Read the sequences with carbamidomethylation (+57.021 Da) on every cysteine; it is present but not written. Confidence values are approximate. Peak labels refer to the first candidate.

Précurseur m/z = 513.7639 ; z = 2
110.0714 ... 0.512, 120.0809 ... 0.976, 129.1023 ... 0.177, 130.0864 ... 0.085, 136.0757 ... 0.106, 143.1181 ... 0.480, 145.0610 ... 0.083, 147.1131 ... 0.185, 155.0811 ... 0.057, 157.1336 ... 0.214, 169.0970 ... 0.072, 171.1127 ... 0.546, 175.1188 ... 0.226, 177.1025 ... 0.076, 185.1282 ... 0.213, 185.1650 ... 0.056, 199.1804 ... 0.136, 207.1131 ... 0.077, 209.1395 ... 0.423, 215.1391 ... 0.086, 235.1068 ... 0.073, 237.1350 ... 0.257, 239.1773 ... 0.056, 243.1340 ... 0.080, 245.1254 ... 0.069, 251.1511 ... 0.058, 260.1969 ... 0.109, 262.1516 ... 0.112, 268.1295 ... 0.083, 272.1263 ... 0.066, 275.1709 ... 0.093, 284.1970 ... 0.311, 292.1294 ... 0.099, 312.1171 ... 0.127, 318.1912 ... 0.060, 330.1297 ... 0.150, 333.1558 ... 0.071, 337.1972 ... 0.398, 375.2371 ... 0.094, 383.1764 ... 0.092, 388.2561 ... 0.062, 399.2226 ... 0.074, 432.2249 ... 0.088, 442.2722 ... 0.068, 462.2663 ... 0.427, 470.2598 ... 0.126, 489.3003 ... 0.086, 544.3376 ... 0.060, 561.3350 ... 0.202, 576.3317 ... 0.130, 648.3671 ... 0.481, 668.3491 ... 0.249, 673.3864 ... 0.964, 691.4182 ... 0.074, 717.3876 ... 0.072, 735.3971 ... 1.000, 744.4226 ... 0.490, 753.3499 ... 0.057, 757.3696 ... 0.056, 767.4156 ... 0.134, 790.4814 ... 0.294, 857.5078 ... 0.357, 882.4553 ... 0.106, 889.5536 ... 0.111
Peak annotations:
y1 175.1188
y2 262.1516
y3 375.2371
y4 462.2663
y5 561.3350
y6 648.3671
y7 735.3971
b2 145.0610
b3 292.1294
y2-17 245.1254
y7-18 717.3876
immonium F 120.0809
Assignment: SGFSSVSLSR
Conf.: 99%
Close rivals: none
Modified residues: none; Formula: C43H71N13O16; Monoisotopic mass: 1025.5142 Da; Mass error: -0.9 ppm; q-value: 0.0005; Observed mass: 1025.513 Da
Probable second peptide in the scan: AVIAPSTLAGK, 2+, precursor 514.31. Ions: y1 147.1131, b2 171.1127, y3 275.1709, b3 284.1970, y4 388.2561, y5 489.3003, y6 576.3317, y7 673.3864, y8 744.4226, y9 857.5078

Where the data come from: The biological source of the sample is Bos taurus. Recorded for this sample: strain: Holstein; material: rumen epithelium. Digestion was done with trypsin. MS/MS on Q Exactive HF, fragmentation by HCD.